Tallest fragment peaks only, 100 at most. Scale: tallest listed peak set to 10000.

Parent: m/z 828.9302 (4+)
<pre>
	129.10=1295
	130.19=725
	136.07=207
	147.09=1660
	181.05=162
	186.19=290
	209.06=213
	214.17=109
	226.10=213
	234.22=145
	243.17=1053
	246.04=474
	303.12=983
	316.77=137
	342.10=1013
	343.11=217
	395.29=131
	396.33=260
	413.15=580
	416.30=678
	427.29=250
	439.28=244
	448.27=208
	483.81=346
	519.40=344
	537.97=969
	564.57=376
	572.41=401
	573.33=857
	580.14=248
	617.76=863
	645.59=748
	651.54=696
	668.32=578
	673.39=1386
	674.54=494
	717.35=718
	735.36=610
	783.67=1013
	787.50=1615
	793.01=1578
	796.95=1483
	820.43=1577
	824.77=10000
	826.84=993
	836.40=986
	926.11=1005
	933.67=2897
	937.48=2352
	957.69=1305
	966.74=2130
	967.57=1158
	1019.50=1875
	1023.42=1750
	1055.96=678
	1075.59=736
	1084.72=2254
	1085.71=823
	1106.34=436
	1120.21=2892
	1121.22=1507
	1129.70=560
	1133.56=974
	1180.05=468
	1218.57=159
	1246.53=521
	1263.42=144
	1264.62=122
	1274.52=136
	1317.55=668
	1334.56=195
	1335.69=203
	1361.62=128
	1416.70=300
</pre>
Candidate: EGRVPLHTLRADIDYNTSEAHTTYGVIGVK - 99%
Chemical formula: C145H230N42O47 | Monoisotopic mass: 3311.6899 Da | Error: +0.6 ppm | Bonds covered: 15 of 29 | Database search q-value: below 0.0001 | Precursor neutral mass: 3311.692 Da | Order taken from the database: E1-D12, I13-D14, Y15-N16, S18-E19
Matched peaks: {"y1-H2O": 129.10, "imm(Y)": 136.07, "y1": 147.09, "y2": 246.04, "y3": 303.12, "y4": 416.30, "y10++": 537.97, "y6": 572.41, "y11++": 573.33, "b16+++": 617.76, "b12++": 673.39, "y7-H2O": 717.35, "y7": 735.36, "b14++": 787.50, "b21+++": 793.01, "prec-H2O++++": 824.77, "y8": 836.40, "b16++": 926.11, "b25+++": 933.67, "y9": 937.48, "b26+++": 966.74, "b28+++": 1023.42, "b19-H2O++": 1075.59, "b19++": 1084.72, "b20++": 1120.21, "y13": 1361.62}

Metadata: The peptides result from digestion with trypsin. Acquired on Orbitrap Fusion with HCD. Fragment masses are of low resolution, good to about 0.5 m/z.